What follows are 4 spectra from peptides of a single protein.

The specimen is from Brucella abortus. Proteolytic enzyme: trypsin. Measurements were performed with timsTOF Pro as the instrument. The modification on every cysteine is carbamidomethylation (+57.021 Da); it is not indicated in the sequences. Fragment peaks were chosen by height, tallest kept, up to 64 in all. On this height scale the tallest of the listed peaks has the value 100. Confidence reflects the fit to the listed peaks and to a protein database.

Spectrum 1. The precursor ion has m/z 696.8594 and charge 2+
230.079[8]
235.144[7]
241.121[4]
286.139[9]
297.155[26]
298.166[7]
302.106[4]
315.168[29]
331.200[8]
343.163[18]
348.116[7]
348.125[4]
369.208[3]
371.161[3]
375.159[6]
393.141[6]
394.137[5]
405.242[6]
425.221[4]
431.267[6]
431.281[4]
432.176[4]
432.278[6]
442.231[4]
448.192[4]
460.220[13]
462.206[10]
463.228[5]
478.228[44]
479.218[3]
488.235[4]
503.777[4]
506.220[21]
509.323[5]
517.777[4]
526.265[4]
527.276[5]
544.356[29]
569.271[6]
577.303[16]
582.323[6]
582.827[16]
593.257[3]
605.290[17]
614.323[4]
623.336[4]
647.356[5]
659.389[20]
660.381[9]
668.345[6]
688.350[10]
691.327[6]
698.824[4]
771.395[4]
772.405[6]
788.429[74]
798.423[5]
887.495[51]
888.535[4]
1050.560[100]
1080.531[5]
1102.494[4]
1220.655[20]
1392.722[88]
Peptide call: GDGIYVEDIAGKR
P(correct): 0.99
Annotated peaks: 1050.560: y9, 788.429: y7, 887.495: y8, 478.228: a5, 544.356: y5, 315.168: a4, 506.220: b5, 659.389: y6, 1220.655: y11, 343.163: b4, 605.290: b6, 688.350: parent-17^2+, 286.139: internal DGI, 230.079: b3, 668.345: y12^2+, 431.267: y4, 582.323: y10^2+, 771.395: y7-17

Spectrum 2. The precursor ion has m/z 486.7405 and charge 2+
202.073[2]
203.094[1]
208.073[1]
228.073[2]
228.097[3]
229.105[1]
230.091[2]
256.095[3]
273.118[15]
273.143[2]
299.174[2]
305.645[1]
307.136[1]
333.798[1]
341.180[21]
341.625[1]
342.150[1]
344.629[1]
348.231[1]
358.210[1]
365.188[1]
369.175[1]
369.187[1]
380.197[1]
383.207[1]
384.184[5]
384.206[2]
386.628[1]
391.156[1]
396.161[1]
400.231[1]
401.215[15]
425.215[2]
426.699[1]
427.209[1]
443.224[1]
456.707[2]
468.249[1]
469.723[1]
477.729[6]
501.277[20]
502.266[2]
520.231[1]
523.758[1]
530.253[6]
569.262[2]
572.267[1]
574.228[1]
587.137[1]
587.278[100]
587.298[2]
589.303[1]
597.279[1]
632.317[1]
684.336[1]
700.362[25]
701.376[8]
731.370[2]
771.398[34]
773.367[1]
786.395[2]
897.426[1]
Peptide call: SNALGEPER
P(correct): 0.99
Annotated peaks: 587.278: y5, 771.398: y7, 700.362: y6, 401.215: y3, 273.118: b3, 530.253: y4, 384.184: y3-17, 256.095: b3-17, 425.215: b5-18, 569.262: y5-18, 369.175: b4-17, 383.207: y3-18, 572.267: b6, 443.224: b5

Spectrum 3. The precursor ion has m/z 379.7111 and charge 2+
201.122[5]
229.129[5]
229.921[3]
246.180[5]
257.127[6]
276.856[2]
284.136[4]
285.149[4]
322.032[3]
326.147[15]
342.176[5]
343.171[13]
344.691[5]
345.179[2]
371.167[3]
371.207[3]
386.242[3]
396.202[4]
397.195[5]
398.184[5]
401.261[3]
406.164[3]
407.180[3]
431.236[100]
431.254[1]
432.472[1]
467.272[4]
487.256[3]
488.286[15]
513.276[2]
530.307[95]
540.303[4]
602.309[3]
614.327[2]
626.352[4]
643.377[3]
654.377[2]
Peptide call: DLVANAR
P(correct): 0.95
Annotated peaks: 431.236: y4, 530.307: y5, 343.171: y3-17, 229.129: y2-17, 201.122: a2, 626.352: y6-17, 643.377: y6, 513.276: b5

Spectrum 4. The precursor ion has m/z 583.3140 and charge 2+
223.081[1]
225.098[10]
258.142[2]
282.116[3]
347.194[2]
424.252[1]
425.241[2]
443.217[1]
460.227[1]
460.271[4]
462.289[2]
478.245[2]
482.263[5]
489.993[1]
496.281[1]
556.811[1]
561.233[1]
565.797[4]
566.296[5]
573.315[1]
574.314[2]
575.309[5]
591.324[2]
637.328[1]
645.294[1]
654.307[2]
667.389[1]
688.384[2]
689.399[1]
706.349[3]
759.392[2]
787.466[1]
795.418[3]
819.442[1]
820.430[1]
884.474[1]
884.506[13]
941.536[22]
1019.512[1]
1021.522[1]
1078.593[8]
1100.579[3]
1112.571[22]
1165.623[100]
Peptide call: SHGPVIDLAEK
P(correct): 0.99
Annotated peaks: 1165.623: parent, 941.536: y9, 884.506: y8, 225.098: b2, 1078.593: y10, 575.309: y5, 460.271: y4, 706.349: b7, 282.116: b3, 478.245: b5, 347.194: y3, 574.314: parent-18^2+, 258.142: y2-18, 425.241: internal PVID, 591.324: b6, 688.384: y6, 787.466: y7, 1019.512: b10, 573.315: b6-18, 819.442: b8, 460.227: b5-18

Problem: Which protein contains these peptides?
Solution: Aminotransferase, class III (BruAb1_0186, Q57FI7).

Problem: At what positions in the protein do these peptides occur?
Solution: GDGIYVEDIAGKR (37-49), SHGPVIDLAEK (90-100), SNALGEPER (133-141), DLVANAR (346-352).

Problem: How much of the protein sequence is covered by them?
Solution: They cover 40 of 456 residues (9%).